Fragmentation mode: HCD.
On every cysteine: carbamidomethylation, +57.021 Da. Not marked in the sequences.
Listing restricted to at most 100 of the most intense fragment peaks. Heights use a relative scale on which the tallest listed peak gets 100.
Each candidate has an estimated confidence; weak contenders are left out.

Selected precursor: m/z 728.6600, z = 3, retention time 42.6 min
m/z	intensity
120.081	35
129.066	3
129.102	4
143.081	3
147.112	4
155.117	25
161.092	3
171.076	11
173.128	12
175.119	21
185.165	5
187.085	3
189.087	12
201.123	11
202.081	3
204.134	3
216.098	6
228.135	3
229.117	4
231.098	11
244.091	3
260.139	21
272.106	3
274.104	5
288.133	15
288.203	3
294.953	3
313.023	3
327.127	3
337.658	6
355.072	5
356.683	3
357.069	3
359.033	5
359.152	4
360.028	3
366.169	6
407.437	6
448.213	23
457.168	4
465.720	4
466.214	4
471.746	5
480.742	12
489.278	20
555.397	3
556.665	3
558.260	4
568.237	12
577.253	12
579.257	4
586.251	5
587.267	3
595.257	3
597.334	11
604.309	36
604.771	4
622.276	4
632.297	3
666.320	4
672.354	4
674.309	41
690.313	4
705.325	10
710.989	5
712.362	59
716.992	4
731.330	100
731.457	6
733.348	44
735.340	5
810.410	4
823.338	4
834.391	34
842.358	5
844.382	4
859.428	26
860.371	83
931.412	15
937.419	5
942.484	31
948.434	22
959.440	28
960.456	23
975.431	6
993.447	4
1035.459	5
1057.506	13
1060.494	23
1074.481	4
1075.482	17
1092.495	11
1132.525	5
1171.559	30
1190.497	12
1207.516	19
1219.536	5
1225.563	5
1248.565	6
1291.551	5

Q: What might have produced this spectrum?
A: TSTSSSASGGLGMTVEGPEGSER
Confidence in the match: 0.99
Alternative assignments: none

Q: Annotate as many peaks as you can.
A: 161.09 a2, 171.08 b2-H2O, 175.12 y1, 189.09 b2, 202.08 internal-SGG, 216.10 y4-NH3²⁺, 228.14 internal-GGL, 274.10 internal-EGS, 337.66 y6²⁺, 359.15 b4-H2O, 366.17 y7²⁺, 448.21 y4, 577.25 y5, 587.27 y11-H2O²⁺, 622.28 b7, 674.31 y6, 731.33 y7, 823.34 b10, 842.36 y8-H2O, 860.37 y8, 959.44 y9, 975.43 b12-H2O, 993.45 b12, 1060.49 y10, 1207.52 b14-H2O, 1248.57 y12

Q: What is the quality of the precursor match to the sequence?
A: Expected m/z 728.6622; deviation -3.0 ppm.

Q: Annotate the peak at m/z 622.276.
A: The signal at m/z 622.276 corresponds to b7, namely the first 7 residues (TSTSSSA), charge 1+.

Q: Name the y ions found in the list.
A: y1, y4, y5, y6, y7, y8, y9, y10 and y12.